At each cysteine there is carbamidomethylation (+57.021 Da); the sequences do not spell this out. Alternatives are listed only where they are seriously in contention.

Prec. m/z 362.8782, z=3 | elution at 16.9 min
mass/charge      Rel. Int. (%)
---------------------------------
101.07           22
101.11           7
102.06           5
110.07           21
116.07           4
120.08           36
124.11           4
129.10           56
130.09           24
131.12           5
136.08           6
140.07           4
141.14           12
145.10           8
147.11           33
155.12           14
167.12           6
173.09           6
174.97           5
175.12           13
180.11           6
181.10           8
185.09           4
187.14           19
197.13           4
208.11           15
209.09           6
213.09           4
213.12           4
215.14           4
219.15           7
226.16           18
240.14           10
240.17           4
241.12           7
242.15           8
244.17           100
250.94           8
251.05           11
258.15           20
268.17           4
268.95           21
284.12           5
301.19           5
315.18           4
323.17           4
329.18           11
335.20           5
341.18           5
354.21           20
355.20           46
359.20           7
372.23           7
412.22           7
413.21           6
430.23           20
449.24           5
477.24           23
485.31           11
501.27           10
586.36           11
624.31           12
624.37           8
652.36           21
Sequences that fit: {"KETAATLQPK": 0.99}
Modified residues: none
Mass error: +4.3 ppm
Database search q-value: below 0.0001
Precursor neutral mass: 1085.613 Da
Marked peaks: y_2 244.17, y_1-H2O 129.10, y_3-NH3 355.20, y_1 147.11, y_1-NH3 130.09, imm. Q 101.07, b_2 258.15, b_4 430.23, y_3-H2O 354.21, y_2-H2O 226.16, y_4 485.31, y_5 586.36, b_5 501.27, b_2-H2O 240.14, b_3 359.20, b_2-NH3 241.12, y_3 372.23, b_4-H2O 412.22, a_1 101.11, b_4-NH3 413.21, imm. E 102.06, b_3-H2O 341.18

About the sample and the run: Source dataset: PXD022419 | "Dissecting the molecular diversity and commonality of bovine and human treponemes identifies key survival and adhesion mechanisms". Sample details: material: cell pellet. Digest: trypsin. These spectra were measured on Q Exactive.